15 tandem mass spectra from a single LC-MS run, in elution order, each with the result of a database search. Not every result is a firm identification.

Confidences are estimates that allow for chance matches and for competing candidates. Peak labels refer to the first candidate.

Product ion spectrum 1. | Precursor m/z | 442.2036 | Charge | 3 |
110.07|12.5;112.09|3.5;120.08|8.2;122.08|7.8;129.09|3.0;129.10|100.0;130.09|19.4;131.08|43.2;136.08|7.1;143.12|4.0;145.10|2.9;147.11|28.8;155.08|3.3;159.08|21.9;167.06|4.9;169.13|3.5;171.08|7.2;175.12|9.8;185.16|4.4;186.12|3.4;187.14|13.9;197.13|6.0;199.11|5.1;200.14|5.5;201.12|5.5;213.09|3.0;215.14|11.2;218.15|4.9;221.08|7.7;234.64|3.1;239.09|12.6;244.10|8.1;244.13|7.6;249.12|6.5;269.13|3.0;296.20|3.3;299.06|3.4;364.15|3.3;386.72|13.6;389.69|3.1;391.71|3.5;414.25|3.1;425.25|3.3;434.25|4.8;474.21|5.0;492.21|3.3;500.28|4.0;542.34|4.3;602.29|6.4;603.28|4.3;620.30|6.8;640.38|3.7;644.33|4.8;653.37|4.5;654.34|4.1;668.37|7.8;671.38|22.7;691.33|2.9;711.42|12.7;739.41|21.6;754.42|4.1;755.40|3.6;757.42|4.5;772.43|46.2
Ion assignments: -
Peptide candidates: unidentified

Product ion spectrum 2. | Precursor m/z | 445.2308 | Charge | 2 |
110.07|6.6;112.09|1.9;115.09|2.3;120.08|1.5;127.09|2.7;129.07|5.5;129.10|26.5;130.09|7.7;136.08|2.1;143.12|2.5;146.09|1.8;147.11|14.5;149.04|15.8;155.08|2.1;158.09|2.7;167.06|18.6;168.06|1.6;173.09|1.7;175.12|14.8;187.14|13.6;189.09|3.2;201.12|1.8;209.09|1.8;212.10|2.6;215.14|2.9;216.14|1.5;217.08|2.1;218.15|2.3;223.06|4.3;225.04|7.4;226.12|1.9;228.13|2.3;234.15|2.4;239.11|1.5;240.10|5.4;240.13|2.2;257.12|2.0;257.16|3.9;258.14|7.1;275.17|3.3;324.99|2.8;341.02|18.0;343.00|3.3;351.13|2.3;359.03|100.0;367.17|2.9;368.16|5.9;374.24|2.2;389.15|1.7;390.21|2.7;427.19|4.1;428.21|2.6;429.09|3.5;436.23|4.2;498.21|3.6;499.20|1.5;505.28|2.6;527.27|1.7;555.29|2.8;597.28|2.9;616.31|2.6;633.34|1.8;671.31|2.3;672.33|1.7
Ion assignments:
y(1) +K 147.11
y(2) +Q 275.17
y(3) +V 374.24
y(4) +M 505.28
y(5) +Q 633.34
b(2) +QQ 257.12
y(1)-H2O 129.10
y(1)-NH3 130.09
y(2)-H2O 257.16
y(2)-NH3 258.14
y(5)-NH3 616.31
b(2)-H2O 239.11
b(2)-NH3 240.10
b(3)-H2O 367.17
b(3)-NH3 368.16
b(4)-H2O 498.21
b(5)-H2O 597.28
precursor-H2O^2 436.23
Peptide candidates:
#1 QQQMVQK [0.95]
PTMs: none
Monoisotopic mass: 888.4487 Da
Order taken from the database: none

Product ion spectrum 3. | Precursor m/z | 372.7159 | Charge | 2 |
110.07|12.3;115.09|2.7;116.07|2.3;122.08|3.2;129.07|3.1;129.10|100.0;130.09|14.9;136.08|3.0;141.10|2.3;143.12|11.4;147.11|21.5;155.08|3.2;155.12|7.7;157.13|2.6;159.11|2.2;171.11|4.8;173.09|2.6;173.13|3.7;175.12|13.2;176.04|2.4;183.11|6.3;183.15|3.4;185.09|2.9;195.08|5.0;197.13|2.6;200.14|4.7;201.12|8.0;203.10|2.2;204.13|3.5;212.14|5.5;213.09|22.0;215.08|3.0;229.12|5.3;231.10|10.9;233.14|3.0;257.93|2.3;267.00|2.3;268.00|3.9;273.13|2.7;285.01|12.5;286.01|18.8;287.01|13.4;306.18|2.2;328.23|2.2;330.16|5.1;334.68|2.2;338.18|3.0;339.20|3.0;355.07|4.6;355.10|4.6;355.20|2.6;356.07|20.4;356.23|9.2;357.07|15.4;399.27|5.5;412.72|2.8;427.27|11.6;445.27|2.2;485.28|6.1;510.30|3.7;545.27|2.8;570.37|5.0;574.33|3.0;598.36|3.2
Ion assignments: -
Peptide candidates: none found

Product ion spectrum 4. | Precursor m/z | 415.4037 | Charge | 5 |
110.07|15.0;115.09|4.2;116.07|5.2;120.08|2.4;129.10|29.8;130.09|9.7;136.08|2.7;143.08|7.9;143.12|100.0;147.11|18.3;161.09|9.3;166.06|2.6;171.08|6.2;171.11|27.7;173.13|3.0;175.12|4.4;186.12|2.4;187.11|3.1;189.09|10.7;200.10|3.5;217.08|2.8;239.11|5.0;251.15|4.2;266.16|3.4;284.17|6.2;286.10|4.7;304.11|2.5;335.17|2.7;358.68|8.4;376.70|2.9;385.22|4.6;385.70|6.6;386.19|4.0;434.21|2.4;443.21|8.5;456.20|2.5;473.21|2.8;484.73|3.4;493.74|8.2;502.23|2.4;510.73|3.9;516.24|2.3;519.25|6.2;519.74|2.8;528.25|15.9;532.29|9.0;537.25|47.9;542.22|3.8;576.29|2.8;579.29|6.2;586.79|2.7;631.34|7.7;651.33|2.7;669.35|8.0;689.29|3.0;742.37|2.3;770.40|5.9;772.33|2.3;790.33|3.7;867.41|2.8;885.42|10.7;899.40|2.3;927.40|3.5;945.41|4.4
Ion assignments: -
Peptide candidates: unassigned

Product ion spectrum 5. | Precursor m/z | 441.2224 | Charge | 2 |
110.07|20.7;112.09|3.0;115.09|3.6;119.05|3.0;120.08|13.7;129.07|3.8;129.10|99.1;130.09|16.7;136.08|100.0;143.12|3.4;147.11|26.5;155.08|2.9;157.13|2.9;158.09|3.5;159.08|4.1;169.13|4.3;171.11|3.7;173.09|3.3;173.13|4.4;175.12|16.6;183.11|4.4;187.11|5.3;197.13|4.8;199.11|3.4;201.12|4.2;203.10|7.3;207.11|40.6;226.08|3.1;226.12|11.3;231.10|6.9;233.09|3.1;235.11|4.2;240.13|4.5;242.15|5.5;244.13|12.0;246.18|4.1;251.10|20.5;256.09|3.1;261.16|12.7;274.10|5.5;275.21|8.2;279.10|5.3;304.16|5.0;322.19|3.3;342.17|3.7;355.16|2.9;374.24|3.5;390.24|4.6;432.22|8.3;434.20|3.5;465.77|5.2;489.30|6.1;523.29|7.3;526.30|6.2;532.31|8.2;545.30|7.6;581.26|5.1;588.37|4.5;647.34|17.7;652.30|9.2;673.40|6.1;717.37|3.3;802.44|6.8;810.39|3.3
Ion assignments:
y(1) +K 147.11
y(2) +N 261.16
y(3) +L 374.24
y(5) +GT 532.31
y(6) +D 647.34
y(7) +Y 810.39
b(2) +AY 235.11
y(1)-H2O 129.10
y(1)-NH3 130.09
y(2)-NH3 244.13
a(2) 207.11
precursor-H2O^2 432.22
internal DGT-H2O 256.09
internal DGT 274.10
imm Y 136.08
Peptide candidates:
#1 AYDGTLNK [0.90]
PTMs: none
Monoisotopic mass: 880.4290 Da
Order taken from the database: G4-T5

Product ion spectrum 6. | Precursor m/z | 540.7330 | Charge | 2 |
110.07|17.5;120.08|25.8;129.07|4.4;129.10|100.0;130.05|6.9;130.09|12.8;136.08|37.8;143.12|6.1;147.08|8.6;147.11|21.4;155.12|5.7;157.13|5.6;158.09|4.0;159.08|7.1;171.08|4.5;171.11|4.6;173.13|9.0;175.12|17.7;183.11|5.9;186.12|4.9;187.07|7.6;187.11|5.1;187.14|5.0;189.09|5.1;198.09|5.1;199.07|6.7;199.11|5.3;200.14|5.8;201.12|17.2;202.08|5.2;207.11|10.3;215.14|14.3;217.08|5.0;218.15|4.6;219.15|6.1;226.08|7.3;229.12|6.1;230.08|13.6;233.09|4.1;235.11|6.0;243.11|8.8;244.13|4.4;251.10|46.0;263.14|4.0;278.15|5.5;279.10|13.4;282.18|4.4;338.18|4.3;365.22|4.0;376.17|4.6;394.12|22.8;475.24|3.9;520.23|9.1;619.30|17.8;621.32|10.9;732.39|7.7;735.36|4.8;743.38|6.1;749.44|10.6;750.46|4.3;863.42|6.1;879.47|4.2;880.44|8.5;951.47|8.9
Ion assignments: -
Peptide candidates: unassigned

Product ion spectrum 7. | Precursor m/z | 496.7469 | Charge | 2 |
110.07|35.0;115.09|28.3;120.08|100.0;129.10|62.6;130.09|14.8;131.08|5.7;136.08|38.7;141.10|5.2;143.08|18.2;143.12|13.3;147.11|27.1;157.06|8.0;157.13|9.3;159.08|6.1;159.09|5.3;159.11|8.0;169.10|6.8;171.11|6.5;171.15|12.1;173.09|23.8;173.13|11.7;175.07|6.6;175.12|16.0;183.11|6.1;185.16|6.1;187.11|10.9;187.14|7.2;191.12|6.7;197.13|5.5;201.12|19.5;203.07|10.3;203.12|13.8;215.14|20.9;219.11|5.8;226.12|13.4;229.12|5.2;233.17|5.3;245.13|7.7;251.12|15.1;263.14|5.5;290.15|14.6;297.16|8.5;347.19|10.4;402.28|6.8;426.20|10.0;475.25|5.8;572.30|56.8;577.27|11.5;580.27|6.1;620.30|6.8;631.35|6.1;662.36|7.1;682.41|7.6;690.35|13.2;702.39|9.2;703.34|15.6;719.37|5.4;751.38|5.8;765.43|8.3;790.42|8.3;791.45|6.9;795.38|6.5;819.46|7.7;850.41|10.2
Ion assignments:
y(1) +K 147.11
y(3) +AE 347.19
y(4) +Q 475.25
y(5) +P 572.30
y(6) +M 703.34
y(7) +F 850.41
b(2) +AA 143.08
b(3) +F 290.15
y(1)-H2O 129.10
y(1)-NH3 130.09
a(2) 115.09
internal PQA 297.16
internal PQAE 426.20
imm F 120.08
Peptide candidates:
#1 AAFMPQAEK [0.95]
PTMs: none
Monoisotopic mass: 991.4797 Da
Order taken from the database: A7-E8

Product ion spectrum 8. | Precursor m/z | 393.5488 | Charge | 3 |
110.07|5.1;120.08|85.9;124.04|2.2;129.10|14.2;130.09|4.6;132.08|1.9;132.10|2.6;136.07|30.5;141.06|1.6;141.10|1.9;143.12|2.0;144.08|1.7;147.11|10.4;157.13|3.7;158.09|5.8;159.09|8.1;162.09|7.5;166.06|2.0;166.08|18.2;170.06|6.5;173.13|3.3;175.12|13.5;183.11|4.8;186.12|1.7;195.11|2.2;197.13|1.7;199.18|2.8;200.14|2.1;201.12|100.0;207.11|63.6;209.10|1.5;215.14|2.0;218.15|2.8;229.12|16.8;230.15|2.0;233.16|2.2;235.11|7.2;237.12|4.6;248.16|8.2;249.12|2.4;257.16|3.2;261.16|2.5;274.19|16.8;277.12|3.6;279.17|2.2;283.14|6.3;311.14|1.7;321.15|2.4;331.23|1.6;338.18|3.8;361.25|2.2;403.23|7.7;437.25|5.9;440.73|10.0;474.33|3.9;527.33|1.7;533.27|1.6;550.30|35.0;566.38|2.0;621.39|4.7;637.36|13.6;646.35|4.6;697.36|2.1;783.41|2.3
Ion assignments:
y(1) +K 147.11
y(2) +A 218.15
y(3) +L 331.23
y(5) +WE 646.35
y(6) +H 783.41
y(7)^2 +P 440.73
b(5) 533.27
y(1)-H2O 129.10
y(1)-NH3 130.09
y(2)-H2O 200.14
y(2)-NH3 201.12
a(2) 158.09
imm H 110.07
imm W 159.09
Peptide candidates:
#1 NALPHWELAK [0.90]
PTMs: none
Monoisotopic mass: 1177.6244 Da
Order taken from the database: N1-L3, W6-E7

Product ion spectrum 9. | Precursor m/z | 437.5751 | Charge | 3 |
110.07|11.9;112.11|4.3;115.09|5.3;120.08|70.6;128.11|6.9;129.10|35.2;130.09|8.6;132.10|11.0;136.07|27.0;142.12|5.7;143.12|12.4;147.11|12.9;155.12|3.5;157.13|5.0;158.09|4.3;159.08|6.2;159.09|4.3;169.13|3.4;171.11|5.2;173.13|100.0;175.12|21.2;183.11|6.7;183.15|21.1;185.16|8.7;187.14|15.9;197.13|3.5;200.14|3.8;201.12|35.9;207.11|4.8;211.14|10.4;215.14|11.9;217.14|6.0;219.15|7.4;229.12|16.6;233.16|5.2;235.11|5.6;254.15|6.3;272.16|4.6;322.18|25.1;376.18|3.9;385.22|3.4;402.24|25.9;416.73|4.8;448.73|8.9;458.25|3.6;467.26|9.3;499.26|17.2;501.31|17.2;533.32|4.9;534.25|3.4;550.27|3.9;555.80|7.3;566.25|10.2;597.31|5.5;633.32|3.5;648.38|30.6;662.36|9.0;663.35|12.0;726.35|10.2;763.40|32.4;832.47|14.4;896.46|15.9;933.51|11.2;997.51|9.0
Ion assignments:
y(1) +R 175.12
y(8) 896.46
y(8)^2 448.73
y(9) +T 997.51
y(9)^2 499.26
y(10)^2 +I 555.80
b(2) +TV 201.12
y(1)-NH3 158.09
b(2)-H2O 183.11
a(2) 173.13
internal ITG-H2O 254.15
internal ITG 272.16
imm H 110.07
Peptide candidates:
#1 TVITGDGHLELR [0.55]

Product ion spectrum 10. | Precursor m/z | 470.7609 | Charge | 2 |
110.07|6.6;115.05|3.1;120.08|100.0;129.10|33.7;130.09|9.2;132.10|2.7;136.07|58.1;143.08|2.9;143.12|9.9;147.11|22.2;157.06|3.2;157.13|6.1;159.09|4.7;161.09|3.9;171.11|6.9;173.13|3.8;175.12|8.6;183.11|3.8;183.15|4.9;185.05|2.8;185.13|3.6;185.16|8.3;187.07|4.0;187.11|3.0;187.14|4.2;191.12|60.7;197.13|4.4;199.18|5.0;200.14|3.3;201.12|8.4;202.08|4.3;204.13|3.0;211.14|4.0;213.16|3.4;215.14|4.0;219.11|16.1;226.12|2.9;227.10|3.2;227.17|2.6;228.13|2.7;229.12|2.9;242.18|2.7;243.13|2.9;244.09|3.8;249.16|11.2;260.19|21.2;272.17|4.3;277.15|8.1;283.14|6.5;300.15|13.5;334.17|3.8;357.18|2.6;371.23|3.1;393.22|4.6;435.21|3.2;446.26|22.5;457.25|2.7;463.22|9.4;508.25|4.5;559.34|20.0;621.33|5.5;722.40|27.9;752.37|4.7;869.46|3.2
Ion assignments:
y(1) +K 147.11
y(2) +I 260.19
y(4) +GE 446.26
y(5) +L 559.34
y(6) +Y 722.40
y(7) +F 869.46
b(2) +AF 219.11
y(1)-H2O 129.10
y(1)-NH3 130.09
y(2)-H2O 242.18
y(3)-H2O 371.23
a(2) 191.12
internal LG-CO 143.12
internal LG 171.11
internal GE 187.07
internal EI-CO 215.14
internal EI 243.13
internal YL-CO 249.16
internal YL 277.15
internal LGE 300.15
internal YLG 334.17
internal YLGE 463.22
imm F 120.08
imm Y 136.07
Peptide candidates:
#1 AFYLGEIK [0.95]
PTMs: none
Monoisotopic mass: 939.5066 Da
Order taken from the database: G5-E6

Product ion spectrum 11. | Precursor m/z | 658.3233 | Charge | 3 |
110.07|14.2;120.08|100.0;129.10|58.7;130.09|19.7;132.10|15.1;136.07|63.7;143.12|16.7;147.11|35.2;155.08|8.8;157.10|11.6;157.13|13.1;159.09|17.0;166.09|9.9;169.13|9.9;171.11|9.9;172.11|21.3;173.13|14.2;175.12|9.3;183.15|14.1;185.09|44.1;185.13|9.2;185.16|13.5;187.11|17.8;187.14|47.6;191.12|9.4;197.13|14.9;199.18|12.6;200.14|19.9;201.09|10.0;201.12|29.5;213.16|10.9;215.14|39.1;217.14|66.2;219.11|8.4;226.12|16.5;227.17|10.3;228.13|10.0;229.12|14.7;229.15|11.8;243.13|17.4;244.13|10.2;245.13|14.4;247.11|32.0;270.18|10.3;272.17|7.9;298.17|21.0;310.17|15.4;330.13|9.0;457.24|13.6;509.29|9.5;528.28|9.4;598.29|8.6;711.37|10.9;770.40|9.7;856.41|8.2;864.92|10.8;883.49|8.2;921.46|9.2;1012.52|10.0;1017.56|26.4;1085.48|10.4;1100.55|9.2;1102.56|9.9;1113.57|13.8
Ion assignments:
y(1) +K 147.11
y(2) +Y 310.17
y(3) +F 457.24
y(4) +A 528.28
y(6) +IE 770.40
y(7) +L 883.49
y(8) +E 1012.52
y(9) +T 1113.57
y(14)^2 864.92
y(15)^2 +L 921.46
b(2) +ML 245.13
y(1)-H2O 129.10
y(1)-NH3 130.09
y(14)-NH3^2 856.41
a(2) 217.14
imm F 120.08
imm Y 136.07
Peptide candidates:
#1 MLENEDKTELIEAFYK [0.99]
PTMs: none
Monoisotopic mass: 1971.9499 Da
Order taken from the database: E3-K7, I11-E12

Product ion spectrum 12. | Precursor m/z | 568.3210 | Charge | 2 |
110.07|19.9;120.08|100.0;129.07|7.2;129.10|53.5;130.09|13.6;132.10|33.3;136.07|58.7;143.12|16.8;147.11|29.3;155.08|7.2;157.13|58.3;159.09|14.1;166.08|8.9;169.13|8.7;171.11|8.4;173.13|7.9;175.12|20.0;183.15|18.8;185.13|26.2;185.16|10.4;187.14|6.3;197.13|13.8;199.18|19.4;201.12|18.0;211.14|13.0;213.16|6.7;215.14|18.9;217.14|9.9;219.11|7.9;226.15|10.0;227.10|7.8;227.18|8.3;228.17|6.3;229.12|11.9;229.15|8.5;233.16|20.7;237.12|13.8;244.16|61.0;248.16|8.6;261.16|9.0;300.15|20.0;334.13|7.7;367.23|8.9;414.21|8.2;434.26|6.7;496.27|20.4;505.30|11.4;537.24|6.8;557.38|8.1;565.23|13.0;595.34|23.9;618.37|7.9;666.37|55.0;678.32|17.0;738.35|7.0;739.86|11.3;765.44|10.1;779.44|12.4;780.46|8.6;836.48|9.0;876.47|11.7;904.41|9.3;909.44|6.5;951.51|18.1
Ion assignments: -
Peptide candidates: no confident match

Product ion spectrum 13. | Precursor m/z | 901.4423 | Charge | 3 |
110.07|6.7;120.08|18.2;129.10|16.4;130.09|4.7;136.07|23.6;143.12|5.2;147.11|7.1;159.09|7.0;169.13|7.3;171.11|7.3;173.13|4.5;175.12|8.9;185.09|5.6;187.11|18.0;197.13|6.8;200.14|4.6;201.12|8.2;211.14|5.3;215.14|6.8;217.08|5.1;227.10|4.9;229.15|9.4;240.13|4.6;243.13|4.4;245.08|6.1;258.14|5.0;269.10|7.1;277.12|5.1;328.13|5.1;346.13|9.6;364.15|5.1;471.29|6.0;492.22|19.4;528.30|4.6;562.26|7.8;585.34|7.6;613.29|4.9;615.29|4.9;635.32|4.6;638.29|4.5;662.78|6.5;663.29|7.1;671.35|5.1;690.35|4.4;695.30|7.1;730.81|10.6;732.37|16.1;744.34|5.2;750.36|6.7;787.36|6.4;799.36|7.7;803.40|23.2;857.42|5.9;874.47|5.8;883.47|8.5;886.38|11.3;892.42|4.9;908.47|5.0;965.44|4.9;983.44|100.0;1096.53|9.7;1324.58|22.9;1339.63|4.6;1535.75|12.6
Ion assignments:
y(1) +R 175.12
y(5) 613.29
y(7) +GE 799.36
y(8) +S 886.38
y(9) +P 983.44
y(9)^2 492.22
y(10) +I 1096.53
b(2) +VA 171.11
b(3) +S 258.14
b(7) 750.36
y(9)-H2O 965.44
b(3)-H2O 240.13
a(2) 143.12
imm Y 136.07
Peptide candidates:
#1 VASYITDPVTTTDELIPSGETSSYR [0.90]
PTMs: none
Monoisotopic mass: 2701.2970 Da
Order taken from the database: V1-A2, Y4-D7, P8-L15, G19-E20, T21-Y24

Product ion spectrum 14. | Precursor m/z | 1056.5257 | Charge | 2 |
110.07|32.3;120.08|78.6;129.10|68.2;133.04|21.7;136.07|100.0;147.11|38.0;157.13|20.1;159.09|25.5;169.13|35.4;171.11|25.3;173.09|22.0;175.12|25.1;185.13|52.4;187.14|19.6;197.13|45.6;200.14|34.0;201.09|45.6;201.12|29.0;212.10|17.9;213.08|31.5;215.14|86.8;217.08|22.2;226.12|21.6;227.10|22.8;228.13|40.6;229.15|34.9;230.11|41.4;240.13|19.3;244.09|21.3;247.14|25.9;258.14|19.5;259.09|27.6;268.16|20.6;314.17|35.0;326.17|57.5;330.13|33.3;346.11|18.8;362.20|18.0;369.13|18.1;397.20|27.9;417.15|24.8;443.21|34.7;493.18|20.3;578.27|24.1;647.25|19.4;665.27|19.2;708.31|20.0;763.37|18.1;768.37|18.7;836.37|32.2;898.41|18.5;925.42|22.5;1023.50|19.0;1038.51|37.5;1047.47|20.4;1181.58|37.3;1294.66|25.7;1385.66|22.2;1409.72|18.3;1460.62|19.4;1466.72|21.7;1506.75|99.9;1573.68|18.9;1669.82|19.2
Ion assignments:
y(1) +K 147.11
y(3) +SY 397.20
y(11) 1181.58
y(12) +L 1294.66
y(14) +PD 1506.75
y(15) +Y 1669.82
b(2) +IA 185.13
b(3) +E 314.17
b(4) +E 443.21
y(1)-H2O 129.10
a(2) 157.13
internal SAA-H2O 212.10
internal SAA 230.11
internal PDL 326.17
internal AEE 330.13
imm Y 136.07
Peptide candidates:
#1 IAEEYPDLSAADLDLVSYK [0.90]
PTMs: none
Monoisotopic mass: 2111.0310 Da
Order taken from the database: I1-A2, P6-D7, S9-V16, S17-Y18

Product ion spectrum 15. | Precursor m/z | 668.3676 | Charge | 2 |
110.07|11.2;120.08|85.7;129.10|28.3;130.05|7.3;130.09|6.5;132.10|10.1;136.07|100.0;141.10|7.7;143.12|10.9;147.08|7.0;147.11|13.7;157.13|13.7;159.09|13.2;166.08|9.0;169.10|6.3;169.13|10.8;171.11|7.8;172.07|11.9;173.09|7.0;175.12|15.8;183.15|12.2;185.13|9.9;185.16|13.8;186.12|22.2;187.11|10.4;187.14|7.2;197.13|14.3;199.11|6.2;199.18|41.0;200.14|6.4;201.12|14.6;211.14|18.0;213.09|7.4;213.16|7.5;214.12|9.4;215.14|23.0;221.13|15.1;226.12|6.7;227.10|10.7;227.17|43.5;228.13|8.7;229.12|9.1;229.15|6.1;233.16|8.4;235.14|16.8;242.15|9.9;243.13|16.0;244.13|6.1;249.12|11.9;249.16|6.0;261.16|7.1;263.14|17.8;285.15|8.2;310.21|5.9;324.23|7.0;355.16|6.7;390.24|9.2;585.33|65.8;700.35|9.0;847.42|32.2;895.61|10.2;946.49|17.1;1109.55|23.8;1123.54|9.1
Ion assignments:
y(1) +R 175.12
y(5) 585.33
y(6) +D 700.35
y(7) +F 847.42
y(8) +V 946.49
y(9) +Y 1109.55
b(2) +LL 227.17
a(2) 199.18
internal LA-CO 157.13
internal PL-CO 183.15
internal LA 185.13
internal PL 211.14
internal DP 213.09
internal YV-CO 235.14
internal YV 263.14
imm F 120.08
imm Y 136.07
Peptide candidates:
#1 LLYVFDPLAER [0.95]
PTMs: none
Monoisotopic mass: 1334.7234 Da
Order taken from the database: P7-E10

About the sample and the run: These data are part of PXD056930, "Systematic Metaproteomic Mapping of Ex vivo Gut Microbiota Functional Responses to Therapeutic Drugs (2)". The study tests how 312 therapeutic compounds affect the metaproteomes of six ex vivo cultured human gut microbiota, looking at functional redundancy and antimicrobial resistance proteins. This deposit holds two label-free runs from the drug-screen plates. Experimental condition: organism: human gut metagenome; material: feces (ex vivo cultured gut microbiota). Protease used: trypsin. Spectra were recorded on Orbitrap Exploris 480 using HCD fragmentation.